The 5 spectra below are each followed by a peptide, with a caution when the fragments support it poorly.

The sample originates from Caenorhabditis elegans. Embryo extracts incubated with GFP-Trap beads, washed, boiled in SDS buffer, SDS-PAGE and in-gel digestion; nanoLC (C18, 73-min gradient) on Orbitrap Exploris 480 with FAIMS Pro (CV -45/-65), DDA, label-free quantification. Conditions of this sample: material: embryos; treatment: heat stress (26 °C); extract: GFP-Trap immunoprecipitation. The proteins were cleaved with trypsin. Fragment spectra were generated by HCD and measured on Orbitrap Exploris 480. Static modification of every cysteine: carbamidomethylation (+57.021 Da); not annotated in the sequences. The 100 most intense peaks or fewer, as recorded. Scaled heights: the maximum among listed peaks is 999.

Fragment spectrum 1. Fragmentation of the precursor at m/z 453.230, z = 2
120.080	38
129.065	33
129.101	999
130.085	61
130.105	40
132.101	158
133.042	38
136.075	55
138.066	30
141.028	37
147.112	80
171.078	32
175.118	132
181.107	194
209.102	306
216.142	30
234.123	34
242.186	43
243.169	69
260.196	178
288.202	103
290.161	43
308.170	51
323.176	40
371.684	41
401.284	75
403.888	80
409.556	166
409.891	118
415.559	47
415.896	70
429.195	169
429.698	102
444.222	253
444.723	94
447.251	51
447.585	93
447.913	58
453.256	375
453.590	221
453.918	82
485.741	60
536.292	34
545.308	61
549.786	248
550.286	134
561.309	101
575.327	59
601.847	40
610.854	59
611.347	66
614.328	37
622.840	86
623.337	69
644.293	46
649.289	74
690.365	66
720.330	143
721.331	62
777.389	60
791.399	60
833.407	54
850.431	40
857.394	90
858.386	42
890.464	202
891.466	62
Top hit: QSECIIR, probability 90%
Bond coverage: 6 of 6
Marked peaks: 133.04: imm(C(cam)), 175.12: y1, 288.20: y2, 401.28: y3, 444.22: p-H2O^2, 444.72: p-H2O^2 M+1, 561.31: y4, 690.37: y5, 777.39: y6

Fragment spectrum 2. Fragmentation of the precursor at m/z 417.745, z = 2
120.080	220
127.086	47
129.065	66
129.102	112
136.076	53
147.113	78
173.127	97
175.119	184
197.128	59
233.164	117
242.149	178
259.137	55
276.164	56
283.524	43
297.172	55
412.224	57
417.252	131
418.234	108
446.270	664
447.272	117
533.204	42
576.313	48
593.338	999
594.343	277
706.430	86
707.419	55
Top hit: no reliable match

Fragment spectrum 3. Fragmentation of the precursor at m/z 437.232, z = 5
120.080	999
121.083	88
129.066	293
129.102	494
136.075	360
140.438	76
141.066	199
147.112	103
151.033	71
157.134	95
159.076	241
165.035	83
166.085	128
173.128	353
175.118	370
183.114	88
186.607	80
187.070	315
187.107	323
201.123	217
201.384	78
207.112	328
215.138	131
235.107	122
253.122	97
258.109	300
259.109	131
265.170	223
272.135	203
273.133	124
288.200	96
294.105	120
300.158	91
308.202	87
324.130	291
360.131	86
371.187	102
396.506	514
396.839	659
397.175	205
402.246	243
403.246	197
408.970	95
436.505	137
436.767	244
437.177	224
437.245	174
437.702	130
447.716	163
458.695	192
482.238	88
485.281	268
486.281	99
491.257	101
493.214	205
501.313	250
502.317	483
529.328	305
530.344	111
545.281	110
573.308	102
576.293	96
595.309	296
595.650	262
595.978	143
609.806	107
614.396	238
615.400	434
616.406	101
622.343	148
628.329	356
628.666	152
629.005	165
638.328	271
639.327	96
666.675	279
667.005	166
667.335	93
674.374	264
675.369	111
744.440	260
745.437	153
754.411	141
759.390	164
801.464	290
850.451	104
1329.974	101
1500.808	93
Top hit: unknown

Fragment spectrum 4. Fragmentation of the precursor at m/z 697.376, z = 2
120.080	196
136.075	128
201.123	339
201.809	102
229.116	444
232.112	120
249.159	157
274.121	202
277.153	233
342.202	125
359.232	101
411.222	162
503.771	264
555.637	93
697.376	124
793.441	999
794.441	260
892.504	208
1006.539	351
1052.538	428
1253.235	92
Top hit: DIICVPTSFLTK, probability 90%
Bond coverage: 4 of 11
Marked peaks: 120.08: imm(F), 201.12: a2, 229.12: b2, 274.12: int IC, 342.20: b3, 793.44: y7, 794.44: y7 M+1, 892.50: y8, 1052.54: y9

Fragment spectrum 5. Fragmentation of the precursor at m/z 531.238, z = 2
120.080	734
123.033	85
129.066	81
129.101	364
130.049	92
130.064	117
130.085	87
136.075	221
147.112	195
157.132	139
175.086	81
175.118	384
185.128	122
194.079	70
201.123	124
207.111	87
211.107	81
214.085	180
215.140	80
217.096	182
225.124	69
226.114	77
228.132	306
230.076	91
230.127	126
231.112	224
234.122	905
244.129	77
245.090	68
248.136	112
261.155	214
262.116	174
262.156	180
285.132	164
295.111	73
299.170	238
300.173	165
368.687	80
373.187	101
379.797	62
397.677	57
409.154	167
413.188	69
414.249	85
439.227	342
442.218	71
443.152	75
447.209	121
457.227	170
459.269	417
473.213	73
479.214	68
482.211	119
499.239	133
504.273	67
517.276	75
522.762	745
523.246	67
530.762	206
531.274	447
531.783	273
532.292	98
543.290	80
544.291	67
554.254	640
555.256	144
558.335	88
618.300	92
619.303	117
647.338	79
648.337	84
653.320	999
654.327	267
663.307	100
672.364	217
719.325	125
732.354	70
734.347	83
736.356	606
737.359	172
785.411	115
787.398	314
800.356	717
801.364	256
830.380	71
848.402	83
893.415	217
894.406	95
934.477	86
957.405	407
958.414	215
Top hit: NFM(ox)VDTYR, probability 70%; else other, probability 30%
Marked peaks: 120.08: imm(F), 136.08: imm(Y), 175.12: y1, 234.12: a2, 245.09: b2-NH3, 262.12: b2, 409.15: b3, 439.23: y3, 479.21: int VDTY, 499.24: p-CH4SO^2, 554.25: y4, 555.26: y4 M+1, 653.32: y5, 654.33: y5 M+1, 736.36: y6-CH4SO, 737.36: y6-CH4SO M+1, 800.36: y6, 801.36: y6 M+1